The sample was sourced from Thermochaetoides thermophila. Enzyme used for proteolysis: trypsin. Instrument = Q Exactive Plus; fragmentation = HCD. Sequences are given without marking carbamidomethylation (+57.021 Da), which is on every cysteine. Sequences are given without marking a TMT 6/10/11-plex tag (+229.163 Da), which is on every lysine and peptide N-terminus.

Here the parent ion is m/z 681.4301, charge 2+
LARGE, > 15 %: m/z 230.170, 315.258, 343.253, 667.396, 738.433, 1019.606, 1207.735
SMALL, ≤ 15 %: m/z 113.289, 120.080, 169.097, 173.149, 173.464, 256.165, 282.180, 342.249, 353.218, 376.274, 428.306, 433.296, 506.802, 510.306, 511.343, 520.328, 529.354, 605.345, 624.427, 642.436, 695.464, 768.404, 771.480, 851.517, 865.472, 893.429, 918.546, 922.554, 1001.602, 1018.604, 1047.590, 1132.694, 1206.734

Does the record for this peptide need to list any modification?
No.

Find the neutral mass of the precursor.
Neutral mass = 2 × (m/z − 1.00728) = 1360.846 Da.

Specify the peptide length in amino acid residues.
9 residues long.

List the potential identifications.
IPAIAFSGK (very strong, 99%)

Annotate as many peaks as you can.
120.080 [imm. F] | 169.097 [int PA] | 230.170 [cleaved tag] | 256.165 [int AIA] | 282.180 [int PAI] | 315.258 [a_1] | 343.253 [b_1] | 353.218 [int PAIA] | 376.274 [y_1] | 433.296 [y_2] | 510.306 [y_8^2+] | 511.343 [b_3] | 520.328 [y_3] | 624.427 [b_4] | 667.396 [y_4] | 695.464 [b_5] | 738.433 [y_5] | 851.517 [y_6] | 922.554 [y_7] | 1001.602 [y_8-18] | 1019.606 [y_8]
Likely co-fragmented peptide: VVTIEFEQPYNDK (3+), giving 428.306 [b_2] | 529.354 [b_3] | 605.345 [y_3] | 642.436 [b_4] | 768.404 [y_4] | 771.480 [b_5] | 918.546 [b_6] | 1047.590 [b_7]